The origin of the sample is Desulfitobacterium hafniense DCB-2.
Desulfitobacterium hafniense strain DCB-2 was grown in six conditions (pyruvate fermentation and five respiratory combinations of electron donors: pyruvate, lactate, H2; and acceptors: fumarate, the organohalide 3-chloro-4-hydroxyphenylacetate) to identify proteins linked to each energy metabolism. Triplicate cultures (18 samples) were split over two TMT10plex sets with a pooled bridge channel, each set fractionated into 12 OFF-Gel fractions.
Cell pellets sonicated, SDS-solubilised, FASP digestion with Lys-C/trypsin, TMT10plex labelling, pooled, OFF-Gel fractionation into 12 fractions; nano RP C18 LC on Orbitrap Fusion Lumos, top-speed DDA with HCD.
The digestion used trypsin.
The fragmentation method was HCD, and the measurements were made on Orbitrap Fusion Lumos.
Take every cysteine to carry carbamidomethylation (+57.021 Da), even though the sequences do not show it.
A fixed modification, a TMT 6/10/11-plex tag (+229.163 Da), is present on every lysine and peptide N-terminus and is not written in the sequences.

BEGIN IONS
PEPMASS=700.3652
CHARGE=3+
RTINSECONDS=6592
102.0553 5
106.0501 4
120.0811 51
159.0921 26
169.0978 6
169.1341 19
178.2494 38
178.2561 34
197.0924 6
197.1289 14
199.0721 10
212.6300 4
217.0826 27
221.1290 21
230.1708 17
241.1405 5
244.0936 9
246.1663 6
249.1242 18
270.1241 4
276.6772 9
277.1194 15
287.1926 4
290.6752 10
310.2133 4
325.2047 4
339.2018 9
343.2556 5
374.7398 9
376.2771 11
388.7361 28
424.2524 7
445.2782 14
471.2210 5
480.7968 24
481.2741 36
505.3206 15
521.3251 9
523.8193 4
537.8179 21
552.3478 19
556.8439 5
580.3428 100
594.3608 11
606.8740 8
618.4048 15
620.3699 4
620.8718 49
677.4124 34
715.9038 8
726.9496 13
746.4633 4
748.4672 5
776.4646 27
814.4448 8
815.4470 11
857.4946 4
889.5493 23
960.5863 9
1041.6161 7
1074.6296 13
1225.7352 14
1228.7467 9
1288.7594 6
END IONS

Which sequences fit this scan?
GHGVPVIANLNEWTFES (prob. 99%)

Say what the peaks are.
102.0553 (immonium E) | 106.0501 (y1) | 120.0811 (immonium F) | 159.0921 (immonium W) | 169.1341 (internal-VP-CO) | 197.1289 (internal-VP) | 212.6300 (b2(2+)) | 217.0826 (y2-H2O) | 221.1290 (internal-TF-CO) | 230.1708 (intact tag) | 241.1405 (b3(2+)) | 244.0936 (internal-NE) | 249.1242 (internal-TF) | 277.1194 (internal-FE) | 287.1926 (b1) | 290.6752 (b4(2+)) | 310.2133 (internal-PVI) | 339.2018 (b5(2+)) | 388.7361 (b6(2+)) | 424.2524 (b2) | 445.2782 (b7(2+)) | 471.2210 (internal-NLNE) | 480.7968 (b8(2+)) | 481.2741 (b3) | 537.8179 (b9(2+)) | 552.3478 (a4) | 580.3428 (b4) | 594.3608 (b10(2+)) | 715.9038 (b12(2+)) | 748.4672 (a6) | 776.4646 (b6) | 889.5493 (b7) | 960.5863 (b8) | 1074.6296 (b9)

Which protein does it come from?
Extracellular solute-binding protein family 5 (Dhaf_1271, B8G1B3), residues 517 to 533.

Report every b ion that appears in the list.
b1, b2, b3, b4, b5, b6, b7, b8, b9, b10 and b12.

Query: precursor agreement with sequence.
Referenced to the computed m/z of 700.3635, the error is +2.4 ppm.